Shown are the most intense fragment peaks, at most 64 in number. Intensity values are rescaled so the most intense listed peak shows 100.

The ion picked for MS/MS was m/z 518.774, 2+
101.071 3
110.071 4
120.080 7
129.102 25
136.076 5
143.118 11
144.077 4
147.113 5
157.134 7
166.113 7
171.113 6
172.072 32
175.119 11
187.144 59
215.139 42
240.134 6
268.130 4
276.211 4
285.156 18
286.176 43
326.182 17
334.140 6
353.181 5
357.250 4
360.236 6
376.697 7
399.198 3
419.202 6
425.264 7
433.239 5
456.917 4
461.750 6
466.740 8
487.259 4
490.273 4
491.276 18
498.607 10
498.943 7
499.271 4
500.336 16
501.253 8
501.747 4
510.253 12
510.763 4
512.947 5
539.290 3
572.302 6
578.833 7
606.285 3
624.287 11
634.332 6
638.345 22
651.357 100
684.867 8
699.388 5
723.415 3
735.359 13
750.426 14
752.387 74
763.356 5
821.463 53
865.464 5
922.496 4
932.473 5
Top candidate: NGINFMGRK
Confidence: near certain, 99%
Other possibilities: nothing close
Modified residues: none
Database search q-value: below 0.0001
Organism: Akkermansia muciniphila
Order not fixed by the main ion series: G7-R8
Fragment ions:
mz,ion
147.113,y1
360.236,y3
491.276,y4
638.345,y5
752.387,y6
376.697,y6++
865.464,y7
433.239,y7++
922.496,y8
461.750,y8++
172.072,b2
285.156,b3
399.198,b4
129.102,y1-H2O
735.359,y6-NH3
268.130,b3-NH3
144.077,a2
510.253,prec-NH3++
120.080,F immonium
Probable second peptide in the scan: TLAVPEHLR (2+, m/z 518.30): y1 175.119, b2 215.139, b3 286.176, y3 425.264, y5 651.357, y6 750.426, y7 821.463

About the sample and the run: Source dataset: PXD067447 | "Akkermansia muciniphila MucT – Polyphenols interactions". The sample is from Akkermansia muciniphila ATCC BAA-835. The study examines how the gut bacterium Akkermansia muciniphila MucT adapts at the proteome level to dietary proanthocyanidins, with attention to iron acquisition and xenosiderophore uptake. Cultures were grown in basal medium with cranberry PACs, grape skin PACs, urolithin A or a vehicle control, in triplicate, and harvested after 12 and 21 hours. The protein sample was treated with trypsin for digestion. Fragmentation by HCD; spectra measured on Orbitrap Exploris 480.